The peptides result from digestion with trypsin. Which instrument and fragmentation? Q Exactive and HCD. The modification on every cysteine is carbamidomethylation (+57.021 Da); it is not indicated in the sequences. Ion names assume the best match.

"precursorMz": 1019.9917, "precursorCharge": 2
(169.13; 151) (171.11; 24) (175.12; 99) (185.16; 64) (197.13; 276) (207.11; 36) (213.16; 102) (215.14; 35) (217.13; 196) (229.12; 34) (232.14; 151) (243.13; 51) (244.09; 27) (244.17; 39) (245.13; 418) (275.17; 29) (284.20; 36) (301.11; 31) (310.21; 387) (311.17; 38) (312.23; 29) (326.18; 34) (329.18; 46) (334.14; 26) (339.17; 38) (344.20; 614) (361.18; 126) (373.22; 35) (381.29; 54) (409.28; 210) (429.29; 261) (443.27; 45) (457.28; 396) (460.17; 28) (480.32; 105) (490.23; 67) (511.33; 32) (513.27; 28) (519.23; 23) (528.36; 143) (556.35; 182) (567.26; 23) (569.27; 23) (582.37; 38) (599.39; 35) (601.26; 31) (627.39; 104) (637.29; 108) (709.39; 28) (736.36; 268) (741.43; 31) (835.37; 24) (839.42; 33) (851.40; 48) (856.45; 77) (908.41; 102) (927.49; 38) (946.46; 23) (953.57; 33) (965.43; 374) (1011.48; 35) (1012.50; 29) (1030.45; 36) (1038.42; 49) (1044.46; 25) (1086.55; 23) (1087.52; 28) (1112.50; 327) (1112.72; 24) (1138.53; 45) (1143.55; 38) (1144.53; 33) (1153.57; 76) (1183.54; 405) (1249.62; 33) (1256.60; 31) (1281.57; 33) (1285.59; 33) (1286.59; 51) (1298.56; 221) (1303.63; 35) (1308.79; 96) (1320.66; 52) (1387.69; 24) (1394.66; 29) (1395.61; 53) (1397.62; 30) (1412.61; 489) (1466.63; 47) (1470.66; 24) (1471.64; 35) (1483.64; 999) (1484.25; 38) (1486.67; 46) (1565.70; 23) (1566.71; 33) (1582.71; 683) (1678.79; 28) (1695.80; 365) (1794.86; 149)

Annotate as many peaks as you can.
y1 = 175.12; y2 = 232.14; y3 = 361.18; y4 = 490.23; y5 = 637.29; y6 = 736.36; y8 = 908.41; y9 = 965.43; y10 = 1112.50; y11 = 1183.54; y12 = 1298.56; y13 = 1412.61; y14 = 1483.64; y15 = 1582.71; y16 = 1695.80; y17 = 1794.86; y18^2+ = 946.46; b2 = 245.13; b3 = 344.20; b4 = 457.28; b5 = 556.35; b6 = 627.39; b7 = 741.43; b8 = 856.45; b9 = 927.49; b13 = 1303.63; y14-NH3 = 1466.63; y15-NH3 = 1565.70; b3-H2O = 326.18; b8-NH3 = 839.42; a2 = 217.13; a4 = 429.29; a6 = 599.39; precursor-NH3^2+ = 1011.48; int PV-CO = 169.13; int VA = 171.11; int VI-CO = 185.16; int PV = 197.13; int VI = 213.16; int IVA = 284.20; int AND = 301.11; int PVI = 310.21; int VIV = 312.23; int DAF = 334.14; int PVIV = 409.28; int PVIVA = 480.32; y15-NH3 M+1 = 1566.71

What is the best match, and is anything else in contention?
FPVIVANDAFGGDVFEEGR (90%)